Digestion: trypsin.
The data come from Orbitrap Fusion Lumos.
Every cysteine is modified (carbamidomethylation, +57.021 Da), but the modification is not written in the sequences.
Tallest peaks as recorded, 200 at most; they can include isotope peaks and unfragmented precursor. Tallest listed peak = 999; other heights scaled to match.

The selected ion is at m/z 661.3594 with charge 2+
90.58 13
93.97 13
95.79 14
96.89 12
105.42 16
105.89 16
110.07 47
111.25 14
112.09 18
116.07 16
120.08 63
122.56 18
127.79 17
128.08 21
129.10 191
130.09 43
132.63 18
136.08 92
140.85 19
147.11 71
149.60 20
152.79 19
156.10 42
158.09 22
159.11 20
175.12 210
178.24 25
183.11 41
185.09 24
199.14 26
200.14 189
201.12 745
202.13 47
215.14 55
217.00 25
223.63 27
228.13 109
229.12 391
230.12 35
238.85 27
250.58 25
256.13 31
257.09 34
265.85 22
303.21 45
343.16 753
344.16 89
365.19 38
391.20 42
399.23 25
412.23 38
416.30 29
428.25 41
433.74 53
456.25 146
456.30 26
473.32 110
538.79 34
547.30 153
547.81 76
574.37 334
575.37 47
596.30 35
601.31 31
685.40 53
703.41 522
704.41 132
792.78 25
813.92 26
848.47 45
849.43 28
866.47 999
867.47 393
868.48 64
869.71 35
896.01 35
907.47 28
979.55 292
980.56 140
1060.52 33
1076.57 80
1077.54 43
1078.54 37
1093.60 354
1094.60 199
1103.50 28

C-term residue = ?
Arginine, symbol R.

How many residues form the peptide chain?
Number of residues: 11.

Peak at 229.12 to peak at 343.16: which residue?
Peak-to-peak difference 114.04; matches asparagine (N), residue mass 114.04.

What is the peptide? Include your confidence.
1) DINLYETGLKR (confident, 99%)

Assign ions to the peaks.
y1 = 175.12, y2 = 303.21, y3 = 416.30, y4 = 473.32, y5 = 574.37, y6 = 703.41, y7 = 866.47, y7++ = 433.74, y8 = 979.55, y9 = 1093.60, y9++ = 547.30, b2 = 229.12, b3 = 343.16, b4 = 456.25, y1-NH3 = 158.09, y4-NH3 = 456.30, y6-H2O = 685.40, y7-H2O = 848.47, y9-NH3 = 1076.57, y9-NH3++ = 538.79, a2 = 201.12, a4 = 428.25, internal-IN-CO = 200.14, internal-IN = 228.13, internal-NLY = 391.20, immonium R-NH3 = 112.09, immonium Y = 136.08, a2 isotope = 202.13, b2 isotope = 230.12, b3 isotope = 344.16, y9++ isotope = 547.81, y5 isotope = 575.37, y6 isotope = 704.41, y7 isotope = 867.47, y7 2nd isotope = 868.48, y8 isotope = 980.56, y9 isotope = 1094.60

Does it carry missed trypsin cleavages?
Missed after K10; count 1.

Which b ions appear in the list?
b2, b3 and b4.